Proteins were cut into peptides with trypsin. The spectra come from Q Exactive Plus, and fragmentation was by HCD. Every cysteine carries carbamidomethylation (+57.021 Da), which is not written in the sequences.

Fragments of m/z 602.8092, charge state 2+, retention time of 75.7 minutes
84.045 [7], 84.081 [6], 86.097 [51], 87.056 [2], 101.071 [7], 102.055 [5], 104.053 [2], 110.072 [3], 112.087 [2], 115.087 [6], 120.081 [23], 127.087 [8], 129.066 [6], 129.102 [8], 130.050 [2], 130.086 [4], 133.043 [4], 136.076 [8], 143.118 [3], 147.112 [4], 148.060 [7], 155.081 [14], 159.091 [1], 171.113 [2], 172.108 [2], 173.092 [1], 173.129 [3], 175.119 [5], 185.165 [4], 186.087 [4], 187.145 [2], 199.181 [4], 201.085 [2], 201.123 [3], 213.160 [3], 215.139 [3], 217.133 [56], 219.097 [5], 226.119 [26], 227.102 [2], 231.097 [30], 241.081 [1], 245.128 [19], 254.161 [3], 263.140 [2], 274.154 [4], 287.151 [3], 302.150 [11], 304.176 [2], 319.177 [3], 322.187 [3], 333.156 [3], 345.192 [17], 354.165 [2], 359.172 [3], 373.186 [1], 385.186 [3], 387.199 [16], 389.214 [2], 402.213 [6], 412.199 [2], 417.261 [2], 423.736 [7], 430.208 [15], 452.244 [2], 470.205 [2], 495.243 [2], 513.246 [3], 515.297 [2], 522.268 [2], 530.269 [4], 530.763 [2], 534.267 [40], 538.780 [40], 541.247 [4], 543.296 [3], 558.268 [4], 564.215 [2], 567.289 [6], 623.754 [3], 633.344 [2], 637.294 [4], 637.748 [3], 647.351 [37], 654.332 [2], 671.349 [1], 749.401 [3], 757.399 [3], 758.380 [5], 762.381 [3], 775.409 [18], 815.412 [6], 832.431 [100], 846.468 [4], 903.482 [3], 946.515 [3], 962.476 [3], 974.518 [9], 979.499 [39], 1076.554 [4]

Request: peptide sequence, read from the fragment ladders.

The precursor, m/z 602.8092 with charge state 2+, has neutral mass 1203.604 Da.

The y ions, taken from the C-terminus, build up from water plus a proton (19.018):
y2 231.097: +212.079 = a gap, perhaps D + P
y3 387.199: +156.102 = R
y4 534.267: +147.068 = F
y5 647.351: +113.084 = L/I
y6 775.409: +128.058 = Q
y7 832.431: +57.022 = G
y8 979.499: +147.068 = F
y9 1076.554: +97.055 = P
Step from the final y ion to the whole peptide (MH+): 128.06 = a gap, perhaps Q, or A + G

The b-ion series, read from the N-terminus, with a start of 1.007 (one proton):
b(n) 129.066: +128.059 = a gap, perhaps Q, or A + G
b(n) 226.119: +97.053 = P
b(n) 373.186: +147.067 = F
b(n) 430.208: +57.022 = G
b(n) 558.268: +128.060 = Q
b(n) 671.349: +113.081 = L/I
b(n) 974.518: +303.169 = a gap, perhaps F + R
MH+ - H2O - last b ion: 212.08 = a gap, perhaps D + P

Result: <128.059>PFGQLFR<212.079>, incomplete where a mass is shown. L stands for leucine or isoleucine, which have the same mass.

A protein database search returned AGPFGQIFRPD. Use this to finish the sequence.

- AG: calculated 128.059, observed 128.059
- PD: calculated 212.080, observed 212.079
Calculated mass 1203.604 Da; observed 1203.604 Da.

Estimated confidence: 0.99
Labelled peaks: 84.05 [immonium Q-NH3] | 86.10 [immonium L/I] | 101.07 [a2] | 112.09 [immonium R-NH3] | 120.08 [immonium F] | 127.09 [internal GP-CO] | 129.07 [b2] | 155.08 [internal GP] | 186.09 [internal GQ] | 217.13 [internal PF-CO] | 226.12 [b3] | 231.10 [y2] | 245.13 [internal PF] | 254.16 [internal RP] | 302.15 [internal GPF] | 304.18 [internal FR] | 333.16 [internal FGQ] | 345.19 [a4] | 359.17 [internal GPFG] | 373.19 [b4] | 387.20 [y3] | 402.21 [a5] | 412.20 [b5-H2O] | 417.26 [internal IFR] | 430.21 [b5] | 530.27 [y9-NH3++] | 534.27 [y4] | 538.78 [y9++] | 543.30 [internal PFGQI] | 558.27 [b6] | 567.29 [y10++] | 647.35 [y5] | 671.35 [b7] | 757.40 [y6-H2O] | 758.38 [y6-NH3] | 775.41 [y6] | 815.41 [y7-NH3] | 832.43 [y7] | 962.48 [y8-NH3] | 974.52 [b9] | 979.50 [y8] | 1076.55 [y9]